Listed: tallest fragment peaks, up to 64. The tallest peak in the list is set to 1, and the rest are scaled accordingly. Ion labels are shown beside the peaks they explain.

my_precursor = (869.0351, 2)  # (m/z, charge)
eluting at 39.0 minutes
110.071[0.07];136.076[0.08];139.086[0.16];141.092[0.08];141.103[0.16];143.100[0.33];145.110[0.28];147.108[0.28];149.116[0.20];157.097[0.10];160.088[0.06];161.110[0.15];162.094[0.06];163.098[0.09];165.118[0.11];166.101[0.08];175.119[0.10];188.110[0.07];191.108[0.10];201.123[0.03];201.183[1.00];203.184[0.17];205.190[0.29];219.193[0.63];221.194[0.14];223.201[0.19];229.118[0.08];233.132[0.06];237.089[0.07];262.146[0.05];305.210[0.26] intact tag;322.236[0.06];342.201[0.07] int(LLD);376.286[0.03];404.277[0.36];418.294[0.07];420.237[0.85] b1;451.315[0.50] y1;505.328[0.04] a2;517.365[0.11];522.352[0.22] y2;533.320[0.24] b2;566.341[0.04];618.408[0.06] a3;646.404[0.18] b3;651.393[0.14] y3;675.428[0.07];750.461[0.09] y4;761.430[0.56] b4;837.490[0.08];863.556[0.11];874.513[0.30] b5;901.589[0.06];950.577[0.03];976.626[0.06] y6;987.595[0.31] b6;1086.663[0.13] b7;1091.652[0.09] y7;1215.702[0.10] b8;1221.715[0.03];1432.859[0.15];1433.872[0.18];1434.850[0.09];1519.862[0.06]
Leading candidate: [+304.2054]-DLLDILVEAK[+304.2054]
Posterior probability: 99%
Also possible: none
Elemental formula: C65[13C]14H137N17[15N]2O23
Calculated mass: 1736.0545 Da
Precursor error: +0.7 ppm
Cleavages seen: 9 of 9
Observed mass: 1736.056 Da

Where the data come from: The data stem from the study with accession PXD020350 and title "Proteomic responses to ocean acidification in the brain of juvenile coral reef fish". The specimen is from Acanthochromis polyacanthus. Sample details: material: whole brain; time: juvenile, 5 weeks old; extract: protein, tryptic peptides, SCX fractionated; mixed channels: control and elevated CO2 (short-term, long-term, inter-generational) for sensitive and tolerant parental phenotypes. Digest: trypsin. Data were collected on Q Exactive HF.